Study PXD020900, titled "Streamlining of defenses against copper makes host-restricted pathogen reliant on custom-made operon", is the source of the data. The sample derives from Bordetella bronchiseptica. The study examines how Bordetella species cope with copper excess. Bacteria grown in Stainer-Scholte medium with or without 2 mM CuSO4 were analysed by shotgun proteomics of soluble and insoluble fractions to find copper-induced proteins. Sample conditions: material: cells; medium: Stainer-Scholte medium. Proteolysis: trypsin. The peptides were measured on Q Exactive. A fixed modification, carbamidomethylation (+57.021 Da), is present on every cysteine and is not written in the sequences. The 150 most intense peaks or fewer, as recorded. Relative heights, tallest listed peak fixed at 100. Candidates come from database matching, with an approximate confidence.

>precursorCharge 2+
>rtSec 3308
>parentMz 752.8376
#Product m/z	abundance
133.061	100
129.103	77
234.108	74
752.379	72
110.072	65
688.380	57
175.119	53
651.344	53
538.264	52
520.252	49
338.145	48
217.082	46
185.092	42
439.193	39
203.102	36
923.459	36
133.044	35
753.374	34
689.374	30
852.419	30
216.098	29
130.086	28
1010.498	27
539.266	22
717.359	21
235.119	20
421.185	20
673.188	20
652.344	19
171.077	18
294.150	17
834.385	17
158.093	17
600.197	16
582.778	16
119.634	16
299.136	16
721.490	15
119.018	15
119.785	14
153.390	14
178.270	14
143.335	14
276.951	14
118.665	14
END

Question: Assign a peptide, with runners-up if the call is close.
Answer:
  AEHTVISNASCTTN (very strong, 99%)

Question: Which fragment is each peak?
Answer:
133.061  y(1)+
234.108  y(2)+
110.072  Imm-H
651.344  b(6)+
538.264  b(5)+
520.252  b(5)-H2O+
338.145  b(3)+
217.082  y(2)-NH3+
185.092  int(TT-H2O)
439.193  b(4)+
203.102  int(TT)
923.459  b(9)+
133.044  Imm-C(cam)
852.419  b(8)+
216.098  y(2)-H2O+
1010.498  b(10)+
539.266  b(5)+ iso1
421.185  b(4)-H2O+
652.344  b(6)+ iso1

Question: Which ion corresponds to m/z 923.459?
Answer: m/z 923.459 is identified as b(9)+, representing the first 9 residues (AEHTVISNA), charge 1+.